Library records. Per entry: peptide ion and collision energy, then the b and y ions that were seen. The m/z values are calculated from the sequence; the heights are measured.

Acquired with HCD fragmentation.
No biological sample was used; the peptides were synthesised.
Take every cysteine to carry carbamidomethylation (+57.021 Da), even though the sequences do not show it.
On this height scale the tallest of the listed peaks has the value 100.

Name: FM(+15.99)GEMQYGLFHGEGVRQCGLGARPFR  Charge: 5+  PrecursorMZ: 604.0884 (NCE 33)
175.119,12 [y1+] 295.111,13 [b2+] 352.133,6 [b3+] 419.240,5 [y3+] 481.175,6 [b4+]
491.933,13 [y13+++] 553.955,46 [y15+++] 599.641,62 [y16+++] 648.664,60 [y17+++] 686.359,27 [y18+++]
705.366,100 [y19+++] 737.396,6 [y13++] 759.720,84 [y20+++] 802.406,22 [y21+++] 830.428,11 [y15++]
846.086,14 [y22+++]

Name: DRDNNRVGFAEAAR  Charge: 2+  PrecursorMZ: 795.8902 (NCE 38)
175.119,100 [y1+] 246.156,10 [y2+] 272.135,24 [b2+] 317.193,59 [y3+] 387.162,34 [b3+]
446.236,7 [y4+] 488.770,2 [y9++] 501.205,8 [b4+] 517.273,15 [y5+] 545.791,4 [y10++]
602.813,54 [y11++] 615.248,11 [b5+] 637.797,14 [b11++] 660.326,56 [y12++] 664.341,10 [y6+]
673.316,12 [b12++] 708.834,63 [b13++] 721.363,82 [y7+] 738.377,57 [y13++] 820.431,48 [y8+]
976.532,6 [y9+] 1145.545,9 [b10+] 1204.618,7 [y11+] 1319.645,3 [y12+] 1416.661,3 [b13+]

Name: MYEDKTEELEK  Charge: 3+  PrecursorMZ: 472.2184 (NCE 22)
147.113,2 [y1+] 276.155,1 [y2+] 295.111,8 [b2+] 384.665,1 [b6++] 389.239,1 [y3+]
424.154,1 [b3+] 438.737,2 [y7++] 449.187,1 [b7++] 496.251,8 [y8++] 513.708,1 [b8++]
518.282,2 [y4+] 539.181,1 [b4+] 560.772,43 [y9++] 570.250,1 [b9++] 642.304,100 [y10++]
647.325,2 [y5+] 667.276,1 [b5+] 748.372,2 [y6+] 876.467,1 [y7+] 991.494,1 [y8+]
1026.408,1 [b8+] 1139.493,1 [b9+]

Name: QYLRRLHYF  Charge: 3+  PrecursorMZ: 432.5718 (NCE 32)
166.086,100 [y1+] 329.150,16 [y2+] 359.211,8 [b5++] 415.753,5 [b6++] 484.283,96 [b7++]
502.793,12 [y7++] 565.815,25 [b8++] 584.325,30 [y8++] 830.500,8 [b6+]

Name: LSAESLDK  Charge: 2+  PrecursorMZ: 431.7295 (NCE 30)
147.113,9 [y1+] 201.123,23 [b2+] 262.140,23 [y2+] 331.671,1 [y6++] 375.224,9 [y3+]
401.203,1 [b4+] 462.256,28 [y4+] 488.235,3 [b5+] 591.298,16 [y5+] 662.336,63 [y6+]
749.368,100 [y7+]

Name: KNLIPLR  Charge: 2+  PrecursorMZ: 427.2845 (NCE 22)
175.119,10 [y1+] 243.145,9 [b2+] 288.203,1 [y2+] 356.229,8 [b3+] 363.237,2 [y6++]
385.256,57 [y3+] 469.313,13 [b4+] 498.340,28 [y4+] 566.366,1 [b5+] 611.424,42 [y5+]
679.450,3 [b6+] 725.467,100 [y6+]

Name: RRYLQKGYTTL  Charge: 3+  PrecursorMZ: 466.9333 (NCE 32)
132.102,77 [y1+] 157.108,2 [b2++] 233.150,64 [y2+] 295.182,1 [b4++] 313.210,3 [b2+]
334.197,1 [y3+] 359.211,7 [b5++] 451.770,26 [b7++] 476.273,1 [b3+] 533.301,75 [b8++]
583.825,90 [b9++] 634.349,100 [b10++] 717.415,7 [b5+] 845.510,1 [b6+] 902.532,2 [b7+]

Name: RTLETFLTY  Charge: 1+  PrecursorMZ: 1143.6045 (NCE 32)
258.156,15 [b2+] 283.129,18 [y2+] 371.240,15 [b3+] 500.283,100 [b4+] 601.330,23 [b5+]
748.399,27 [b6+] 861.483,31 [b7+] 962.531,60 [b8+]